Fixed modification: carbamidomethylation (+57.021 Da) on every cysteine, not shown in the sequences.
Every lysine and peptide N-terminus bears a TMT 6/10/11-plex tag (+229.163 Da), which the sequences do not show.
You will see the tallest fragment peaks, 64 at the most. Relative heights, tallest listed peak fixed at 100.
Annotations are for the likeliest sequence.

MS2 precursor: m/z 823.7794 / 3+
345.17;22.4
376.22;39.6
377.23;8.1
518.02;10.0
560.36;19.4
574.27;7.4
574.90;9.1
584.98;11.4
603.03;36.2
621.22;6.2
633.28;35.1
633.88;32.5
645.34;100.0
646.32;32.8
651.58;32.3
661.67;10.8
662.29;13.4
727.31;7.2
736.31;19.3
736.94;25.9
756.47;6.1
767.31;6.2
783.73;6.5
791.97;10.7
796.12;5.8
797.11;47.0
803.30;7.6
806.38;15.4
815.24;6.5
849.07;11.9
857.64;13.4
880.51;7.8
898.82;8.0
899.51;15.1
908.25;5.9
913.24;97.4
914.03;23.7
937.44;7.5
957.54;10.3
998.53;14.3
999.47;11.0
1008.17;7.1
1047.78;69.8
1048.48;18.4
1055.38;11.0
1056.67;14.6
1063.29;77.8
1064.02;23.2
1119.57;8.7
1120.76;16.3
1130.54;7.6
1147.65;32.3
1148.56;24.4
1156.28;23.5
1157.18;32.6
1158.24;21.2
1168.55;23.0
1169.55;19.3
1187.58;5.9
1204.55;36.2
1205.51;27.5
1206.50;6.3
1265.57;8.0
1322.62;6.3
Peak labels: y1 +K (376.22) | y4 +PGD (645.34) | y8 (998.53) | y10 +P[Oxidation]G (1168.55) | y10^2+ (584.98) | y11 +P (1265.57) | y11^2+ (633.28) | y12 +G (1322.62) | y12^2+ (662.29) | y18^2+ (908.25) | y21^2+ +GPR (1063.29) | b1 +D (345.17) | b7 (880.51) | b8 +G (937.44) | b9^2+ +P (518.02) | b10 +I (1147.65) | b10^2+ (574.27) | b11 +G (1204.55) | b11^2+ (603.03) | b12^2+ +P (651.58) | b14^2+ +P[Oxidation]G (736.31) | b17^2+ +PAG (849.07) | b18^2+ +Q (913.24) | b21^2+ +PGD (1047.78) | b10-NH3 (1130.54) | b11-NH3 (1187.58) | b14-H2O^2+ (727.31) | a10 (1119.57) | y1 isotope (377.23) | y4 isotope (646.32) | y8 isotope (999.47) | b10 isotope (1148.56) | y10 isotope (1169.55) | b11 isotope (1205.51)
Proposed peptides:
#1 DGPRGPAGPIGPP[Oxidation]GPAGQPGDK (90%)
Elemental formula: C102[13C]8H175N29[15N]2O33
Precursor mass error: -0.6 ppm
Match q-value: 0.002
From protein: Collagen alpha-1(III) chain (Col3a1, P08121)
Residues: 757-778
Measured neutral mass: 2468.316 Da
Order not shown by the fragments: G2-R4, G5-A7, P13-G14, P15-G17, P19-D21

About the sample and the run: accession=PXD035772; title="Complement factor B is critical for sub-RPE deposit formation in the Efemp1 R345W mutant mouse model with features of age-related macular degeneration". The origin of the sample is Mus musculus. The protease here was trypsin. Acquisition: CID on Orbitrap Fusion Lumos. The fragment scans are low resolution (about ±0.5 m/z).